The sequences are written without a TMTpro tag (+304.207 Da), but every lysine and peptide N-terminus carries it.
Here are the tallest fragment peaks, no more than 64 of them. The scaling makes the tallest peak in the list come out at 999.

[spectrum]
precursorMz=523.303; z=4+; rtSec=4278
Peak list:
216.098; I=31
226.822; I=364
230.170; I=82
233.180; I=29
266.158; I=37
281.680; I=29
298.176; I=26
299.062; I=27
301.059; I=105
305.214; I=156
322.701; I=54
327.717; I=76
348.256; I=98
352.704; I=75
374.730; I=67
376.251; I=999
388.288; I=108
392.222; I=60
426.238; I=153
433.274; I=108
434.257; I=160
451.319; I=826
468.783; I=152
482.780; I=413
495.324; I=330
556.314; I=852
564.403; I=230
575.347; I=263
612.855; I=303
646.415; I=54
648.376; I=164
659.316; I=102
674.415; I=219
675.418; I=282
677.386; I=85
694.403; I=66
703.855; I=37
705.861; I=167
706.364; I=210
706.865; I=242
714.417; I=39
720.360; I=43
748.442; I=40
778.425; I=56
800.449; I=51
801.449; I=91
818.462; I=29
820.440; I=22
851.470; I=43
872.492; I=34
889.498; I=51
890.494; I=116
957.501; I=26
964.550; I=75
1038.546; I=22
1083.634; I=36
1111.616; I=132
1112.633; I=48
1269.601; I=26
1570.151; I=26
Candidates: {"RNEFIFIATNEK": 0.99}
Modifications: only the fixed ones; Backbone bonds with an ion: 8 of 11; Measured neutral mass: 2089.183 Da; Order not shown by the fragments: R1-E3, N10-E11
Peak labels: b(6)²⁺ (556.31) | y(1) (451.32) | b(5)²⁺ (482.78) | b(7)²⁺ (612.86) | b(8)²⁺ (648.38) | whole tag (305.21) | b(4)²⁺ (426.24) | b(6) (1111.62) | b(3)²⁺ (352.70) | b(5) (964.55) | y(3) (694.40) | y(4)-NH3 (778.43) | b(4) (851.47) | int. TN (216.10) | y(2)-H2O²⁺ (281.68) | b(11)²⁺ (820.44)

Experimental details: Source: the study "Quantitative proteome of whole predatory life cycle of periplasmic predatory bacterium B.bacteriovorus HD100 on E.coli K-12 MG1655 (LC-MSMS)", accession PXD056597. Sample from Bdellovibrio bacteriovorus HD100. Sample conditions: strain: HD100 and K-12 MG1655; material: cell pellet; genotype: wild type; medium: Ca/HEPES buffer. Enzymatic digestion was performed using trypsin. Mass spectrometer used: Orbitrap Fusion Lumos.